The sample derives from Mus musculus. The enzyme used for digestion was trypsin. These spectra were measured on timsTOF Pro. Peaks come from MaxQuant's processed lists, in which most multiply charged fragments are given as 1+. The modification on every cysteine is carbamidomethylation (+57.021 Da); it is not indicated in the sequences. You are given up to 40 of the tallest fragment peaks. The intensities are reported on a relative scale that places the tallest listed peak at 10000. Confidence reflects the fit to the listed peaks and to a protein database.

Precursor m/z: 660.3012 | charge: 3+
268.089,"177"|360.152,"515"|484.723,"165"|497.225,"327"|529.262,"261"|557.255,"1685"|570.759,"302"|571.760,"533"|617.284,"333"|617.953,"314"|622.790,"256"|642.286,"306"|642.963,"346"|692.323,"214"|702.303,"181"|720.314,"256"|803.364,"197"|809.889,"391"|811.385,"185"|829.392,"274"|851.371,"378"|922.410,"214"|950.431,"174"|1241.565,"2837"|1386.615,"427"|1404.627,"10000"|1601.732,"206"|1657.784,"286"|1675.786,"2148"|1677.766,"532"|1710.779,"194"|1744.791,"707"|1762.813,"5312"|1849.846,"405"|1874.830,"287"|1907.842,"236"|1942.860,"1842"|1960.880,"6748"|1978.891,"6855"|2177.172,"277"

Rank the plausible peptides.
ESSGK(+86.04)YTFAAHMDGTYK - good

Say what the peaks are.
484.72,b_8-H2O^2+
497.23,y_9^2+
557.26,b_5-H2O
570.76,y_10^2+
617.28,y_16^3+
720.31,b_6-H2O
809.89,y_13^2+
829.39,y_14-H2O^2+
851.37,y_7
922.41,y_8
1241.57,y_11
1386.62,y_12-H2O
1404.63,y_12
1601.73,y_13-NH3
1657.78,y_14-H2O
1675.79,y_14
1744.79,y_15-H2O
1762.81,y_15
1849.85,y_16
1978.89,precursor